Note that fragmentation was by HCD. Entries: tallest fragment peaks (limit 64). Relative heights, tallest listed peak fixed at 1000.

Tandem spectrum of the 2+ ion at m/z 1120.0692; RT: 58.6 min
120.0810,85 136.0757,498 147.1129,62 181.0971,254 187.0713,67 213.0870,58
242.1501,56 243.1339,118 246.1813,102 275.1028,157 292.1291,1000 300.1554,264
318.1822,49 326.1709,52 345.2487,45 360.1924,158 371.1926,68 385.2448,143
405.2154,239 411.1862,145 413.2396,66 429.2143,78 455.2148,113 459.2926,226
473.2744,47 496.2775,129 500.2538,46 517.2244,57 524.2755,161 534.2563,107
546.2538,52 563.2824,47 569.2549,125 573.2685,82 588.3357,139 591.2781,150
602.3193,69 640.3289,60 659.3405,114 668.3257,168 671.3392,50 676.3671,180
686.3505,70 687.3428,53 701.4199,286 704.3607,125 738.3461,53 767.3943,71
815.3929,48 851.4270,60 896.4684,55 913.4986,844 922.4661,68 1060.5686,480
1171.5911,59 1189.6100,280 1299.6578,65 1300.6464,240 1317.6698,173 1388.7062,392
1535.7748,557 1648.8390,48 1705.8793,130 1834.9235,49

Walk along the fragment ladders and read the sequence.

With m/z 1120.0692 and charge 2+, the precursor has a neutral mass of 2238.124 Da.

From a start of water plus a proton (19.018), the y ions read from the C-terminal end:
y1 147.1129: +128.0951 = K
y2 246.1813: +99.0684 = V
y3 345.2487: +99.0674 = V
y4 459.2926: +114.0439 = N
y5 588.3357: +129.0431 = E
y6 701.4199: +113.0842 = L/I
y8 913.4986: +212.0787 = possibly D + P (order not shown)
y9 1060.5686: +147.0700 = F
y10 1189.6100: +129.0414 = E
y11 1317.6698: +128.0598 = Q
y12 1388.7062: +71.0364 = A
y13 1535.7748: +147.0686 = F
y15 1705.8793: +170.1045 = possibly A + V, or G + L/I (order not shown)
y16 1834.9235: +129.0442 = E
From the last y ion to the intact peptide (MH+): 404.21 = an unread stretch

Series: b; read from: N-terminus; start: a proton (1.007):
b2 292.1291: +291.1218 = possibly Q + Y (order not shown)
b3 405.2154: +113.0863 = L/I
b4 534.2563: +129.0409 = E
b5 591.2781: +57.0218 = G
b6 704.3607: +113.0826 = L/I
b7 851.4270: +147.0663 = F
b8 922.4661: +71.0391 = A

What the steps support is [291.1218 Da]LEGLFAQEF[212.0787 Da]LENVVK; they leave the rest open. L stands for leucine or isoleucine, which have the same mass.

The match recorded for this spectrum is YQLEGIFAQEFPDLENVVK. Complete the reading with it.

291.1218: YQ, 291.122 by calculation
212.0787: PD, 212.080 by calculation
Its calculated mass is 2238.121 Da, and the precursor gives 2238.124.

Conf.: 0.99
Matched peaks: immonium F at 120.0810, immonium Y at 136.0757, y1 at 147.1129, EG internal at 187.0713, PD internal at 213.0870, QL internal at 242.1501, LE internal at 243.1339, y2 at 246.1813, b2-NH3 at 275.1028, b2 at 292.1291, LEG internal at 300.1554, GIF internal at 318.1822, PDL internal at 326.1709, y3 at 345.2487, QLE internal at 371.1926, b3 at 405.2154, LEGI internal at 413.2396, PDLE internal at 455.2148, y4 at 459.2926, b4-NH3 at 517.2244, b4 at 534.2563, a5 at 563.2824, PDLEN internal at 569.2549, b5-H2O at 573.2685, y5 at 588.3357, b5 at 591.2781, y11^2 at 659.3405, PDLENV internal at 668.3257, a6 at 676.3671, b6-H2O at 686.3505, y6 at 701.4199, b6 at 704.3607, b7 at 851.4270, y8-NH3 at 896.4684, y8 at 913.4986, b8 at 922.4661, y9 at 1060.5686, y10-H2O at 1171.5911, y10 at 1189.6100, y11-H2O at 1299.6578, y11-NH3 at 1300.6464, y11 at 1317.6698, y12 at 1388.7062, y13 at 1535.7748, y15 at 1705.8793, y16 at 1834.9235